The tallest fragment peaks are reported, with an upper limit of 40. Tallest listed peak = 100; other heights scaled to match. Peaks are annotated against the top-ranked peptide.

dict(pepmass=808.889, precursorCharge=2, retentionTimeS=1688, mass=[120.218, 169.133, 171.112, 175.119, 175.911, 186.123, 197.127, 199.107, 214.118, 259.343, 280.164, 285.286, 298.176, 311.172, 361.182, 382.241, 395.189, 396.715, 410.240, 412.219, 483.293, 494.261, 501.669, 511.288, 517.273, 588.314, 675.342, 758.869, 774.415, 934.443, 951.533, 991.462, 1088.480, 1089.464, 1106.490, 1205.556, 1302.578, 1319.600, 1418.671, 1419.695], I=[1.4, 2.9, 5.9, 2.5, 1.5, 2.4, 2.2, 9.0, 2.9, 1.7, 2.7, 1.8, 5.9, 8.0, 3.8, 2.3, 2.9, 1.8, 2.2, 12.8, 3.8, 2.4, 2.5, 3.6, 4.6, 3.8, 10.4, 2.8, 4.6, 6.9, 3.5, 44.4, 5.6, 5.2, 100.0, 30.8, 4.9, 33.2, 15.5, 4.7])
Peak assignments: 175.119 y1 +R; 361.182 y3 +GE; 517.273 y5 +GV; 588.314 y6 +A; 675.342 y7 +S; 774.415 y8 +V; 934.443 y9 +C[Carbamidomethyl]; 991.462 y10 +G; 1106.490 y11 +N[Deamidated]; 1205.556 y12 +V; 1319.600 y13 +N; 1418.671 y14 +V; 199.107 b2 +TP; 298.176 b3 +V; 412.219 b4 +N; 511.288 b5 +V; 1088.480 y11-H2O; 1089.464 y11-NH3; 1302.578 y13-NH3; 280.164 b3-H2O; 395.189 b4-NH3; 494.261 b5-NH3; 171.112 a2; 483.293 a5; 169.133 int PV-CO; 186.123 int VN-CO; 197.127 int PV; 214.118 int VN; 311.172 int PVN; 410.240 int PVNV
Call: TPVNVN[Deamidated]GC[Carbamidomethyl]VSAGVGER
Match confidence: 99%
Could also be: nothing close
Formula: C65H109N21O25S
Monoisotopic mass: 1615.7624 Da
Cleavages seen: 12 of 15
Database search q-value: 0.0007
Measured neutral mass: 1615.763 Da
Order taken from the database: T1-P2, G12-V13, G14-E15

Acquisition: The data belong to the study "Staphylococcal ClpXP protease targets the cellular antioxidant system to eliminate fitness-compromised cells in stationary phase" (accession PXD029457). Biological source: Staphylococcus aureus. Proteins were proteolysed with trypsin. For these measurements the instrument was Orbitrap Fusion Lumos.